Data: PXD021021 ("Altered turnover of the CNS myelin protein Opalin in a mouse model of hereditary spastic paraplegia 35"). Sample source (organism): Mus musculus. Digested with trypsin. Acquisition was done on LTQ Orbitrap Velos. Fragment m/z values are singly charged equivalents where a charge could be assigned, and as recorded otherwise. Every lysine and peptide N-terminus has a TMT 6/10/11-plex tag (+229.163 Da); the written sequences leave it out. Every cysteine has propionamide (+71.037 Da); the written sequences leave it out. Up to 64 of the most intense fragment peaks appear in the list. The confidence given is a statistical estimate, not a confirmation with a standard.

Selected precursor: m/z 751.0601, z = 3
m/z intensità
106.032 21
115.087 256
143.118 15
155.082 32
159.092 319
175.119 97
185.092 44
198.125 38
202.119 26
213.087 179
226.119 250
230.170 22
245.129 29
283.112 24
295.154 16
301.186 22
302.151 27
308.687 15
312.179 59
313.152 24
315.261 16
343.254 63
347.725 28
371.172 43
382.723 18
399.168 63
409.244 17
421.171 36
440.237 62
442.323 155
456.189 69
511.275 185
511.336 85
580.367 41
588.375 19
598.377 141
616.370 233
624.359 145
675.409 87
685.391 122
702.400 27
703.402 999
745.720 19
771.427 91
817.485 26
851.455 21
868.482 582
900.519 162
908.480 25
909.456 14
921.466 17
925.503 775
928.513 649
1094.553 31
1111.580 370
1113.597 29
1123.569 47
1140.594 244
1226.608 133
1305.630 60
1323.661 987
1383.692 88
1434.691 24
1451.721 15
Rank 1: LVCSPQPDWGPFLAQHR (99%)
Modified residues: only the fixed ones | Molecular formula: C100[13C]4H156N27[15N]O26S | Share of listed intensity explained: 89% | Backbone bonds with an ion: 16 of 16 | Source protein: Sodium- and chloride-dependent glycine transporter 2 (Slc6a5, Q761V0) | Position in protein: 752-768 | Measured neutral mass: 2250.158 Da
Fragment assignments: 175.119 [y1] | 312.179 [y2] | 440.237 [y3] | 511.275 [y4] | 624.359 [y5] | 771.427 [y6] | 868.482 [y7] | 925.503 [y8] | 1111.580 [y9] | 1226.608 [y10] | 1323.661 [y11] | 1451.721 [y12] | 343.254 [b1] | 442.323 [b2] | 616.370 [b3] | 703.402 [b4] | 928.513 [b6] | 1140.594 [b8] | 1383.692 [b10] | 295.154 [y2-NH3] | 851.455 [y7-NH3] | 908.480 [y8-NH3] | 1094.553 [y9-NH3] | 1434.691 [y12-NH3] | 685.391 [b4-H2O] | 1123.569 [b8-NH3] | 315.261 [a1] | 588.375 [a3] | 675.409 [a4] | 900.519 [a6] | 155.082 [int(GP)] | 185.092 [int(SP)] | 198.125 [int(PQ-CO)] | 213.087 [int(PD)] | 226.119 [int(PQ)] | 245.129 [int(PF)] | 302.151 [int(GPF)] | 313.152 [int(SPQ)] | 399.168 [int(PDW)] | 456.189 [int(PDWG)] | 159.092 [imm. W] | 230.170 [whole tag]